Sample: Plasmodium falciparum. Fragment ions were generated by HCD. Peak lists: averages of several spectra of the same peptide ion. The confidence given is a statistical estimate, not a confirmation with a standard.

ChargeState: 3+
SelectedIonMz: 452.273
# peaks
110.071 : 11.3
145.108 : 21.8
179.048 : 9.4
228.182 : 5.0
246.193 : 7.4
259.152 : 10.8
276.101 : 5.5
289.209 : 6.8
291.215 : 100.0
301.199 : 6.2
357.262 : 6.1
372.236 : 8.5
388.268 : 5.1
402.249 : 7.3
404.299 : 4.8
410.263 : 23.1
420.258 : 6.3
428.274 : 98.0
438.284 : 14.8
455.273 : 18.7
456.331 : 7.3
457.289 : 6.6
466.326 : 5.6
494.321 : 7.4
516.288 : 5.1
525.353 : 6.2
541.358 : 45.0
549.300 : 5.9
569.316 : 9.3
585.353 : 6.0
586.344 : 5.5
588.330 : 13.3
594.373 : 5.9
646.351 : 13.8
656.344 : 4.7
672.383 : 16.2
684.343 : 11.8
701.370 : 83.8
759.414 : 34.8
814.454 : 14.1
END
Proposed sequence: [iTRAQ4plex]-NLTNNIIHK[iTRAQ4plex]
Confidence in the match: 0.99
Also possible: none in contention
Chemical formula: C54[13C]6H103N17[15N]2O16 | Monoisotopic mass: 1353.7972 Da | Cleavages seen: 6 of 8 | From protein: Pescadillo homolog (PES, Q8IIS5) | Residues: 348-356 | Organism: Plasmodium falciparum
Fragment ions: {"110.071": "immonium H", "145.108": "cleaved tag", "259.152": "b1", "291.215": "y1", "372.236": "b2", "410.263": "y2-H2O", "428.274": "y2", "455.273": "b3-H2O", "541.358": "y3", "569.316": "b4-H2O", "684.343": "b5-NH3", "701.370": "b5", "814.454": "b6"}